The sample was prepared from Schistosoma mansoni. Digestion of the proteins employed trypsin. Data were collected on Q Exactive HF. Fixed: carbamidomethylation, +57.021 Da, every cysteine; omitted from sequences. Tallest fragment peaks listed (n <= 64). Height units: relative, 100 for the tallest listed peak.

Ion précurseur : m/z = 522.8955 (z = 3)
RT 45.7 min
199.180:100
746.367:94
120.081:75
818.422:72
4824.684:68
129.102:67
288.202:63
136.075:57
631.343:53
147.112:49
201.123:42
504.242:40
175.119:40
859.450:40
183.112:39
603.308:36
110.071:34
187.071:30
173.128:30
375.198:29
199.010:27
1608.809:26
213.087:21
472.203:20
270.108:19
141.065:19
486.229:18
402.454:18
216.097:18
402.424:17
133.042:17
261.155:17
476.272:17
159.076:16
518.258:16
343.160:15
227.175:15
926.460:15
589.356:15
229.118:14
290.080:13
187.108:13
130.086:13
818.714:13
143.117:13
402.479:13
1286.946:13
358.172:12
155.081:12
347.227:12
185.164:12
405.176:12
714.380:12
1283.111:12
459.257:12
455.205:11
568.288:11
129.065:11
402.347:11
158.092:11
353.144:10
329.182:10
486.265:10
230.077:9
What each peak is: y1 +K (147.112), y3 +GG (261.155), y4 +N (375.198), y5 +E (504.242), y6 +V (603.308), b2 +GP (155.081), b3 +D (270.108), y1-H2O (129.102), y1-NH3 (130.086), y2-NH3 (187.108), y4-NH3 (358.172), y5-H2O (486.229), Imm-C(cam) (133.042), Imm-Y (136.075)
Candidate peptides:
- GPDYLECEVENGGK 99%
Mods: only the fixed ones
Formula: C65H99N17O26S
Error: -1.3 ppm
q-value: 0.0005
Species: Schistosoma mansoni
Residues the ladder does not order: G1-P2, Y4-E8
Probably co-isolated: LLNDIEISK, 2+, precursor 522.80. Ions: b2 (227.175), y3 (347.227), y4 (476.272), y5 (589.356), y7 (818.422)